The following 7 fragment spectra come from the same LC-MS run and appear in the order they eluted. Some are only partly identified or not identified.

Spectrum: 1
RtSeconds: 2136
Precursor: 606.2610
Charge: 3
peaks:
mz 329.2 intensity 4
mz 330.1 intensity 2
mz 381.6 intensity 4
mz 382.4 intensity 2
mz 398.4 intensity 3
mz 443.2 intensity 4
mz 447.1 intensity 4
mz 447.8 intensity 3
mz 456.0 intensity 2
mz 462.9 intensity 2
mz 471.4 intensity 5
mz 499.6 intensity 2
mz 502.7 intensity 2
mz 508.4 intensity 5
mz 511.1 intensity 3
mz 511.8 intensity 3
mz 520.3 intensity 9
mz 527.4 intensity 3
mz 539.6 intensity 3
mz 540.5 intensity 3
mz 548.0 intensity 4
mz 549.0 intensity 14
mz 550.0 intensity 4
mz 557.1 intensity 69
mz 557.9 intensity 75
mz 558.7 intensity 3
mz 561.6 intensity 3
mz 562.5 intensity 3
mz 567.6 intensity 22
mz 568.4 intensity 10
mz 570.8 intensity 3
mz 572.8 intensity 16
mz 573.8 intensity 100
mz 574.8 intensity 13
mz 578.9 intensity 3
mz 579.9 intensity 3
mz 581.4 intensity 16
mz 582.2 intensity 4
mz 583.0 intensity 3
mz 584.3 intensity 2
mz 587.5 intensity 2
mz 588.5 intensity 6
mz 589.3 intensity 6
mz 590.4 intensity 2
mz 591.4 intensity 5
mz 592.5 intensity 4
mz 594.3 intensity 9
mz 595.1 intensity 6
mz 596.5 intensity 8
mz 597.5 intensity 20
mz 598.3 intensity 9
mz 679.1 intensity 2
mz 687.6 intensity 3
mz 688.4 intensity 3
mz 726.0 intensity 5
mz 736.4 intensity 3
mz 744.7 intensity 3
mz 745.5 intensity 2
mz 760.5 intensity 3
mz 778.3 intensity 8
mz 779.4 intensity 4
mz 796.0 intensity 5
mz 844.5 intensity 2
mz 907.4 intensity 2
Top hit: RKAS[Phospho]GSENEGDYNPGR (confidence 65%); or RKASGS[Phospho]ENEGDYNPGR (confidence 35%)
Positional isomers that this scan does not fully resolve.
Source protein: DNA topoisomerase 2-beta (Top2b, Q64511)
Identified fragments for the first candidate:
573.8,precursor-H3PO4 3+
557.1,b11-H3PO4 2+
549.0,b10 2+
520.3,b9 2+
778.3,y7
471.4,b9-H3PO4 2+
443.2,y4
329.2,y3
907.4,y8

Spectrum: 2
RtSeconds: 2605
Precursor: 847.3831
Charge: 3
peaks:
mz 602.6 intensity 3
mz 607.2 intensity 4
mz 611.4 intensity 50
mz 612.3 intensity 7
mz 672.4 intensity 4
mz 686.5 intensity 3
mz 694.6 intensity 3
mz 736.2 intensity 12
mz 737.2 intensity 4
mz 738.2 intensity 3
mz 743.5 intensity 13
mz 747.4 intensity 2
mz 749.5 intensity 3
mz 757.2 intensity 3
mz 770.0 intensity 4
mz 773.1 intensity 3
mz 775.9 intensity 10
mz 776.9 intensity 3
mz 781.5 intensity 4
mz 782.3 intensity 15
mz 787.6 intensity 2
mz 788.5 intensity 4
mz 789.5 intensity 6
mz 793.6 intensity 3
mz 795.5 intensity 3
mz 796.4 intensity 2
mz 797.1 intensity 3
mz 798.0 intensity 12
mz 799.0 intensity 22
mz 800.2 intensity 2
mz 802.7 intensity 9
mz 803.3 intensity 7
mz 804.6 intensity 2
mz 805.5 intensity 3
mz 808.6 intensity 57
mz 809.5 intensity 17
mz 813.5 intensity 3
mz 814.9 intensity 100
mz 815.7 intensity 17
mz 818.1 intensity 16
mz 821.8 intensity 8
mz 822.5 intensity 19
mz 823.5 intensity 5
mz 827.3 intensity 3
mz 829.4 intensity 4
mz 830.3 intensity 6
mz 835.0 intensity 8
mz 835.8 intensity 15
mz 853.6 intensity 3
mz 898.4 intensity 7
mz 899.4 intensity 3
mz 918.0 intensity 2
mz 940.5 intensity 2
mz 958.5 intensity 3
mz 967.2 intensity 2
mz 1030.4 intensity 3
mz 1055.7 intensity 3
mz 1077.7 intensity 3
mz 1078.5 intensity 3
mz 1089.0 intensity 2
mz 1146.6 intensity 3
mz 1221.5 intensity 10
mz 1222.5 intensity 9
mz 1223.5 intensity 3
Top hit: no reliable match

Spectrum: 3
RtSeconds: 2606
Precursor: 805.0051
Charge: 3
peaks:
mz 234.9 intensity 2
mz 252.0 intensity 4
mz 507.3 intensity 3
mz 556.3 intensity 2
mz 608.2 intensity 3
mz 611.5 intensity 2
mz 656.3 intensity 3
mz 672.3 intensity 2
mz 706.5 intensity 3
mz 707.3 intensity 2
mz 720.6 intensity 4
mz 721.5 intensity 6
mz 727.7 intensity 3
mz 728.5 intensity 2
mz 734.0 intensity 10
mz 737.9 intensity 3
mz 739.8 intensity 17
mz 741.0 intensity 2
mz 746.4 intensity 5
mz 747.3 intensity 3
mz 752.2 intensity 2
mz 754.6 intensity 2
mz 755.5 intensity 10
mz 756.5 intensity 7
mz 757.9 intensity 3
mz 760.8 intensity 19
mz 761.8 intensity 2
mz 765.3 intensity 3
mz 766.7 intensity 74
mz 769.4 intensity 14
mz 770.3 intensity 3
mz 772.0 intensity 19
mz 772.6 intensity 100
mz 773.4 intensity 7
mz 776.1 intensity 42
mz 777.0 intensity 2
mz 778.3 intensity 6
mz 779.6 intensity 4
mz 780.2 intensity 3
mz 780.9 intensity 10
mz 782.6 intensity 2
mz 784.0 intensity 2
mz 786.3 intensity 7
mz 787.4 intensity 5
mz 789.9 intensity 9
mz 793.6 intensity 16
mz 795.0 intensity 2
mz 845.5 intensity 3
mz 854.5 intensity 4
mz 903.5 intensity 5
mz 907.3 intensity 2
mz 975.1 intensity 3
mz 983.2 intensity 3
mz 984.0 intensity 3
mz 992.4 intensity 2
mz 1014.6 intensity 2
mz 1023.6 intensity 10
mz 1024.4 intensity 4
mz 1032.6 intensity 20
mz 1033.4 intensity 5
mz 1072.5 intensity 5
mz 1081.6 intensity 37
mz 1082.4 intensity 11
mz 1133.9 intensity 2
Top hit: NHPGSDTS[Phospho]PEAEAS[Phospho]SGGGGVALKK (confidence 40%); or NHPGSDTS[Phospho]PEAEASS[Phospho]GGGGVALKK (confidence 40%); or NHPGSDT[Phospho]SPEAEAS[Phospho]SGGGGVALKK (confidence 10%); or NHPGSDT[Phospho]SPEAEASS[Phospho]GGGGVALKK (confidence 10%)
Positional isomers that this scan does not fully resolve.
Source protein: Large neutral amino acids transporter small subunit 2 (Slc7a8, Q9QXW9)
Identified fragments for the first candidate:
772.6,precursor-H3PO4 3+
1081.6,y22 2+
1032.6,y22-H3PO4 2+ or y21 2+
760.8,y16-H2O 2+ or y16-NH3 2+
793.6,b16-H3PO4 2+
769.4,y16 2+ or y9-NH3
778.3,b8-H3PO4
903.5,y18 2+
854.5,y18-H3PO4 2+
984.0,y21-H3PO4 2+
765.3,b15-H3PO4 2+
608.2,b6
556.3,y12 2+

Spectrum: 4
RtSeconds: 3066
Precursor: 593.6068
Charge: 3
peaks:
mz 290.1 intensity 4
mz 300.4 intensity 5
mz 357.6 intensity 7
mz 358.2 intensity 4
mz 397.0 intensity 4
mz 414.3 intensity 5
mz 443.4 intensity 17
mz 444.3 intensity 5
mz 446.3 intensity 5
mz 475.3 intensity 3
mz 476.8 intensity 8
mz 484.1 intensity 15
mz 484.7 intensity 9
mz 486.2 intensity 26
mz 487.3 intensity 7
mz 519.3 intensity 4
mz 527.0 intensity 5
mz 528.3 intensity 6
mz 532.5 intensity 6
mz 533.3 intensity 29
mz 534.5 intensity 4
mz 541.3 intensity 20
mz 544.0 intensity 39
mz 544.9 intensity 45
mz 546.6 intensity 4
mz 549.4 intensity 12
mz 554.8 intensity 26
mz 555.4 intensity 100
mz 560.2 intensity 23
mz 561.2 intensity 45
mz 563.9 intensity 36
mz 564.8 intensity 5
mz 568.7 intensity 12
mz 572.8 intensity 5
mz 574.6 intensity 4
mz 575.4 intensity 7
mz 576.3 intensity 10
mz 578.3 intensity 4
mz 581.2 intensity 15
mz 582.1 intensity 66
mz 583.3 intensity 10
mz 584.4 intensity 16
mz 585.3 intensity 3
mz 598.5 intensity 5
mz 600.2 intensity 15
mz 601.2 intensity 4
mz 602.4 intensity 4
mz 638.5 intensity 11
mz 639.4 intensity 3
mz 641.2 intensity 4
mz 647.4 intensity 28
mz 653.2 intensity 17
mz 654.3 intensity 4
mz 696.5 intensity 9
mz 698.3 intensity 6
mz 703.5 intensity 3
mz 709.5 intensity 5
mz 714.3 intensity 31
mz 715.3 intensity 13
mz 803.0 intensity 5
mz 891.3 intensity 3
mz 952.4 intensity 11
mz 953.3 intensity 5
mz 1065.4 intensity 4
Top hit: RT[Phospho]ESVPSDINNPVDR (confidence 50%); or RTES[Phospho]VPSDINNPVDR (confidence 35%); or RTESVPS[Phospho]DINNPVDR (confidence 15%)
Positional isomers that this scan does not fully resolve.
Source protein: Kinase suppressor of Ras 1 (Ksr1, Q61097)
Identified fragments for the first candidate:
561.2,precursor-H3PO4 3+
563.9,y10 2+
714.3,y6
533.3,b9 2+
647.4,b11 2+
554.8,y10-H2O 2+
486.2,y4
541.3,b10-H3PO4 2+
653.2,b5
600.2,y5
484.1,b9-H3PO4 2+
581.2,b10-H2O 2+
715.3,y6 M+1
952.4,b8
476.8,b8 2+
487.3,y4 M+1
414.3,y7 2+
598.5,b11-H3PO4 2+
953.3,b8 M+1
1065.4,b9
654.3,b5 M+1
290.1,y2
601.2,y5 M+1

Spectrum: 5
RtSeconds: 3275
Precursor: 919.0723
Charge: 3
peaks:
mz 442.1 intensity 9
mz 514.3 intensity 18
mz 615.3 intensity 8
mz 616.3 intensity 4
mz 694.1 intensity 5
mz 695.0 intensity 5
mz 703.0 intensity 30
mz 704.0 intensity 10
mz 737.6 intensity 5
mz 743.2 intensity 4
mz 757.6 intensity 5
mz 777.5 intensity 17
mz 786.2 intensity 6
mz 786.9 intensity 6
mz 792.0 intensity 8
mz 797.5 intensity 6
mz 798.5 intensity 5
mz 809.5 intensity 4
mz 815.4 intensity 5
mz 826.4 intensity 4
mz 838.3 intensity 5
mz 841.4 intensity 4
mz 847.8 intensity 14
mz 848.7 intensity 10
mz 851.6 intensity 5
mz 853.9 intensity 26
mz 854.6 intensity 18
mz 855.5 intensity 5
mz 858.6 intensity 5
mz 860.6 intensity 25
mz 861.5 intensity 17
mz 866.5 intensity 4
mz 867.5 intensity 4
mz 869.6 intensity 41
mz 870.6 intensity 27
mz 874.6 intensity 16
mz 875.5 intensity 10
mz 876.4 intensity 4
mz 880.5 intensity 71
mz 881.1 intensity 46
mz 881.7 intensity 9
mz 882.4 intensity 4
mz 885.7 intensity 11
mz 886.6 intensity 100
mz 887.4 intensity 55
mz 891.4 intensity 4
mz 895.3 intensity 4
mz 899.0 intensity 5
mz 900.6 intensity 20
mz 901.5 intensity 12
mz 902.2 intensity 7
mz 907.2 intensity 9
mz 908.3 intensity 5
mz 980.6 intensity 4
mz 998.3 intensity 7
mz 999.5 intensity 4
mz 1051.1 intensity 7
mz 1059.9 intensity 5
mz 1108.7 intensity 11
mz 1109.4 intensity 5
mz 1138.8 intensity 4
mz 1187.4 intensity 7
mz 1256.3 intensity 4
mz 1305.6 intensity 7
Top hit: unassigned

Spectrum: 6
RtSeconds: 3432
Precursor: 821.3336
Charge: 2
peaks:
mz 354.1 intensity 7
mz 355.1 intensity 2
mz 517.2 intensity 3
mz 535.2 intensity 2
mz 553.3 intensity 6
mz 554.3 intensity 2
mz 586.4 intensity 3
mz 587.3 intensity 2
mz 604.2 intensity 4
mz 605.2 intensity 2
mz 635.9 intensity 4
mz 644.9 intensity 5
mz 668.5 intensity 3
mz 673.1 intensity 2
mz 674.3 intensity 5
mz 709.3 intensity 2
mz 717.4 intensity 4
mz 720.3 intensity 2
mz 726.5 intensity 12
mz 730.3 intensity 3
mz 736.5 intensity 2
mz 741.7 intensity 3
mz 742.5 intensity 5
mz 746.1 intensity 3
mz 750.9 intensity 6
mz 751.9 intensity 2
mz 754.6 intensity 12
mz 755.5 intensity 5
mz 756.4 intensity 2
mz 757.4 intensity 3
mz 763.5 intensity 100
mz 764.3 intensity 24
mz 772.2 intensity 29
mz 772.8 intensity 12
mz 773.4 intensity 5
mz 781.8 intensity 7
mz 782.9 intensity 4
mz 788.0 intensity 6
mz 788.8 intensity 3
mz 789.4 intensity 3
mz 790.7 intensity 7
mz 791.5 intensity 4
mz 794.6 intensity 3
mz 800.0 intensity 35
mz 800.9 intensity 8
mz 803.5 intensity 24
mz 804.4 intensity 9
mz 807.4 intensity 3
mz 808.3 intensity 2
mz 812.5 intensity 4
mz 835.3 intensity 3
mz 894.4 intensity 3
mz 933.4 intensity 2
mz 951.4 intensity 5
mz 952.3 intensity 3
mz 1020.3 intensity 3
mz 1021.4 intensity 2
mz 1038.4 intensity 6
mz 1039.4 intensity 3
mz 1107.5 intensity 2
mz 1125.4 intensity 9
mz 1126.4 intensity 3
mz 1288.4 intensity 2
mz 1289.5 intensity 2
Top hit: unassigned

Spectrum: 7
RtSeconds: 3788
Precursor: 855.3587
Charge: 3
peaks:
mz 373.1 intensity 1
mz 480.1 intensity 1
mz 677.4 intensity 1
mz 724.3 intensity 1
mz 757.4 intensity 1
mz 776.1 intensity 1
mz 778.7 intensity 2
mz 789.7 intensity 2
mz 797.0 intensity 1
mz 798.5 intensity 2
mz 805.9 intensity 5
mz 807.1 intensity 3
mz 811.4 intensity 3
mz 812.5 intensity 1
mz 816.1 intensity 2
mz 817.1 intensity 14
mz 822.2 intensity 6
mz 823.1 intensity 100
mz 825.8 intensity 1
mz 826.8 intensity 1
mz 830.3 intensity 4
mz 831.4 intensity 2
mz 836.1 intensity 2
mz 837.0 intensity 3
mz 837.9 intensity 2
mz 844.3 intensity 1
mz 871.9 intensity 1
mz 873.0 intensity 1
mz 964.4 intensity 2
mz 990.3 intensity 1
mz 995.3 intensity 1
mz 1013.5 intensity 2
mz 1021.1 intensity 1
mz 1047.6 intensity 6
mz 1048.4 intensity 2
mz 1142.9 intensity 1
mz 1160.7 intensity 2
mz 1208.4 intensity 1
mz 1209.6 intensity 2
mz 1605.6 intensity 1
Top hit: [Acetyl]-SSLREEMDEEELDHPNAS[Phospho]PEK (confidence 90%)
Chemical formula: C101H159N28O46PS | Precursor mass error: +4.7 ppm | Share of listed intensity explained: 60% | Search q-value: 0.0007 | Source protein: Isoform 2 of Putative pre-mRNA-splicing factor ATP-dependent RNA helicase DHX32 (Dhx32, Q8BZS9-2)
Identified fragments:
823.1,precursor-H3PO4 3+
822.2,y7
1047.6,b18-H3PO4 2+
724.3,y7-H3PO4

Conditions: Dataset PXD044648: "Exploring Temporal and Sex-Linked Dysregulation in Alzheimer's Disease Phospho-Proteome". Derived from Mus musculus. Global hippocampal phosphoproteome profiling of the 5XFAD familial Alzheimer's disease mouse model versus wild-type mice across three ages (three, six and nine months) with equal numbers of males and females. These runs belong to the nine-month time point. The sample: material: hippocampus; time: 9 months of age; extract: TiO2-enriched phosphopeptides. Enzyme used for proteolysis: trypsin. Recorded with CID fragmentation (instrument: LTQ Orbitrap Elite). Low-resolution MS/MS; allow 0.5 m/z on fragment masses.